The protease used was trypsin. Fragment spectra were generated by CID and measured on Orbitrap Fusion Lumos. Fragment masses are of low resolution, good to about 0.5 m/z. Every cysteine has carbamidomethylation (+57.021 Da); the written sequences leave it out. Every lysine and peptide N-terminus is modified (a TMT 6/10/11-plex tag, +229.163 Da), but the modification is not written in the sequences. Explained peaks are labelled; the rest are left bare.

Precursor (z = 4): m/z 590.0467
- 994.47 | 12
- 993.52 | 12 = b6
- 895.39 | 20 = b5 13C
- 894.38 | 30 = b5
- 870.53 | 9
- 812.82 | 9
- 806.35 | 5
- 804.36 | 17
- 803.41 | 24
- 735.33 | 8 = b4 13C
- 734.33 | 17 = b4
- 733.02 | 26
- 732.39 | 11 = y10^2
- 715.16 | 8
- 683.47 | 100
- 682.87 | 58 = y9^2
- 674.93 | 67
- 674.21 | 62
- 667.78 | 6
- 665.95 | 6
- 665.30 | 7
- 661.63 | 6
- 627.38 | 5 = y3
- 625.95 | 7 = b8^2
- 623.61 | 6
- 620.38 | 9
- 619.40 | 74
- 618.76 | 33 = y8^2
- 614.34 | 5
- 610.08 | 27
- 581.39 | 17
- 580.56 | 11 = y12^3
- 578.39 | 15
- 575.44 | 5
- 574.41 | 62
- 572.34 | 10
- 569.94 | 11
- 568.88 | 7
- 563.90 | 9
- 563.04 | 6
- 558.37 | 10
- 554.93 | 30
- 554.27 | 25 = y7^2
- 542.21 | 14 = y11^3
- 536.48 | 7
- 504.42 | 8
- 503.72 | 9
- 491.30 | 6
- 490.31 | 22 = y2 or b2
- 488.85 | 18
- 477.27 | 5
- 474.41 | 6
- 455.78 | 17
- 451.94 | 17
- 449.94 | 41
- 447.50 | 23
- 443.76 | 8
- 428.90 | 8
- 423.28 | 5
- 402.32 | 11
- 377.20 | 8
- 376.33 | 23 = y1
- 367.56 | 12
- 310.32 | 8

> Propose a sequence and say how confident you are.
M(ox)LEDCVQETIHEHNK
How sure: very high, 99%

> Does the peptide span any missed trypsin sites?
Missed sites: 0.

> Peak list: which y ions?
y1, y3, y7, y8, y9, y10, y11 and y12.